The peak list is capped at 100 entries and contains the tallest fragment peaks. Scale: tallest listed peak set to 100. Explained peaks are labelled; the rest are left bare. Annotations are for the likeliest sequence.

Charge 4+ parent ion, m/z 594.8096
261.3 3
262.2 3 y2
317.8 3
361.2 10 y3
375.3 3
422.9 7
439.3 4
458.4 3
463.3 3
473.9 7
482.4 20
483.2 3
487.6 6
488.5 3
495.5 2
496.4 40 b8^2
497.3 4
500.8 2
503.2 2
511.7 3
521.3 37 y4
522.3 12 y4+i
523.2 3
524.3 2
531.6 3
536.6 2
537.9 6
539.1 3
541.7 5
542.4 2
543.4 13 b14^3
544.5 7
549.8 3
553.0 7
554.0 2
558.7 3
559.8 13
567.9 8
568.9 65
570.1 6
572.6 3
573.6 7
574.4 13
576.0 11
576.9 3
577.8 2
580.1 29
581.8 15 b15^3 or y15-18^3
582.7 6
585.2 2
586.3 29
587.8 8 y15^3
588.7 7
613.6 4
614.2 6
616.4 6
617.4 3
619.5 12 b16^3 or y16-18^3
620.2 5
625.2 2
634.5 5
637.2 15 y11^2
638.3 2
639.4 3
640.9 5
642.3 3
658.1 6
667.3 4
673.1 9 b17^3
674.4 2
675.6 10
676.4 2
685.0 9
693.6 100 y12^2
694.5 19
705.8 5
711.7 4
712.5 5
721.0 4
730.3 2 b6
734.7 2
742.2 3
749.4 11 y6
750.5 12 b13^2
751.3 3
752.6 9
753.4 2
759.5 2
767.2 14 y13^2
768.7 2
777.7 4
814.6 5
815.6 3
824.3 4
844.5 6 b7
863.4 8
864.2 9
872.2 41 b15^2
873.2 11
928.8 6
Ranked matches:
* KNEMINNFIKPGLQDLC[+57.0215]VSR (0.99)
Theoretical neutral mass: 2375.2090 Da
Mass error: +0.1 ppm
Intensity explained: 41%
Bonds covered: 11 of 19
Precursor neutral mass: 2375.209 Da

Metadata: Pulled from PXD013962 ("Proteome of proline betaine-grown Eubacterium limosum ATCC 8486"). This sample is of Eubacterium limosum origin. Sample conditions: strain: ATCC 8486; material: cells; medium: defined medium with 50 mM proline betaine; treatment: growth substrate proline betaine. enzyme=trypsin. Mass spectrometer used: Orbitrap Fusion. Fragments were measured at unit resolution, so match them within 0.5 m/z.